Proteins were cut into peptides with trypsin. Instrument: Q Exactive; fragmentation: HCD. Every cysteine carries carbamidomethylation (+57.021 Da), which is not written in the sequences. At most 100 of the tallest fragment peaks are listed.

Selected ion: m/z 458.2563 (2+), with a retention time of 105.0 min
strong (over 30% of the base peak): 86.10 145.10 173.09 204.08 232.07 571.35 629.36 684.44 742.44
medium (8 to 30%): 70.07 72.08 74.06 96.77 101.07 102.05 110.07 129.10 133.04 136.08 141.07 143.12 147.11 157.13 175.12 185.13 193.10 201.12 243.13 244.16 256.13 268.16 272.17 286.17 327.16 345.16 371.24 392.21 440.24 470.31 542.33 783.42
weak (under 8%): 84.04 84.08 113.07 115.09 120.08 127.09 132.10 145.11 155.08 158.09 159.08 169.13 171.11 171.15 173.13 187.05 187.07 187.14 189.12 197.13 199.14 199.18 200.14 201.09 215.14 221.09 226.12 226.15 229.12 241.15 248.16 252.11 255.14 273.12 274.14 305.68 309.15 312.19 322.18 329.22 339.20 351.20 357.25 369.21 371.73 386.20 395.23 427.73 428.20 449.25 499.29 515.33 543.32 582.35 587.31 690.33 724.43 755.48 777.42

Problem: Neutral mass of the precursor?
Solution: Subtract 1.00728 from the m/z and multiply the result by 2: 914.498 Da.

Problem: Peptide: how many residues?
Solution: 8 residues in total.

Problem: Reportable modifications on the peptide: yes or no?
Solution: No, nothing to report.

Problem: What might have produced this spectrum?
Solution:
#1 CALTVVPR	99%

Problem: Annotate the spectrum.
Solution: y1 175.12, y2 272.17, y3 371.24, y4 470.31, y5 571.35, y6 684.44, y7 755.48, b2 232.07, y1-NH3 158.09, y2-NH3 255.14, b4-H2O 428.20, a1 133.04, a2 204.08, parent-H2O^2 449.25, ALT-H2O internal 268.16, ALT internal 286.17, imm(P) 70.07, imm(V) 72.08, imm(T) 74.06, imm(L/I) 86.10

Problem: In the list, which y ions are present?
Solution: y1, y2, y3, y4, y5, y6 and y7.

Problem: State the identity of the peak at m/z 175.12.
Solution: m/z 175.12 is assigned as y1, that is, the last residue (R), charge 1+.

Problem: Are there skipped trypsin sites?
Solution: None were missed.